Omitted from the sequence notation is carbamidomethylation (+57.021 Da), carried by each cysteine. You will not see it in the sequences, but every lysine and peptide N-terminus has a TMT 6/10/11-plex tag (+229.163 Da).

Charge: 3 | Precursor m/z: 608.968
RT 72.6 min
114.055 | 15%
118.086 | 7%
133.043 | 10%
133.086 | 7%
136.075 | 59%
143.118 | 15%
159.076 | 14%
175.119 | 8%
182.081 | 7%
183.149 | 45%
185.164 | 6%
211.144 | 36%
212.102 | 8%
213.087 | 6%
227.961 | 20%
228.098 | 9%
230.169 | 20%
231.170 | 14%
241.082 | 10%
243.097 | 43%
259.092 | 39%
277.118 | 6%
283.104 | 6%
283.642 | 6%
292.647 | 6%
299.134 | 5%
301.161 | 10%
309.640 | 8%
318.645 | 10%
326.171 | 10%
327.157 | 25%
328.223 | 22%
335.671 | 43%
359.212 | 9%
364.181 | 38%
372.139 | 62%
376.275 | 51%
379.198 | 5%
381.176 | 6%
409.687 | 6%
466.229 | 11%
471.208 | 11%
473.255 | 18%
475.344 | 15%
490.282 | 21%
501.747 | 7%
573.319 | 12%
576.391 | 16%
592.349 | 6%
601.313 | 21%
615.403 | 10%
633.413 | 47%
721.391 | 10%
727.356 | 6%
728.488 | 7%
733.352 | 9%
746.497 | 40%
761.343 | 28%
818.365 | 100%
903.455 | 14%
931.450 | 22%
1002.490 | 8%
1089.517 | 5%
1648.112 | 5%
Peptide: ENQCGIASASSYPLV
Estimated confidence: 0.90
PTMs: only the fixed ones | Chemical formula: C75[13C]4H126N19[15N]O27S | Stretches of unproven order: A9-Y12
What each peak is: 118.086 y1; 133.043 immonium C(cam); 136.075 immonium Y; 230.169 tag ion; 231.170 y2; 328.223 y3; 359.212 b1; 473.255 b2; 573.319 a3; 601.313 b3; 733.352 a4; 761.343 b4; 818.365 b5; 903.455 a6; 931.450 b6; 1002.490 b7; 1089.517 b8

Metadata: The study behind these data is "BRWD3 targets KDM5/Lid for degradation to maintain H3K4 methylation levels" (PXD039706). Organism of origin: Drosophila melanogaster. Recorded for this sample: material: embryos; time: 18-24 h after egg laying; extract: anti-HA immunoprecipitation; mixed conditions: BRWD3-HA IP and Oregon-R control IP, 3 replicates each. Cleaved with trypsin. MS instrument: Orbitrap Fusion | fragmentation: HCD.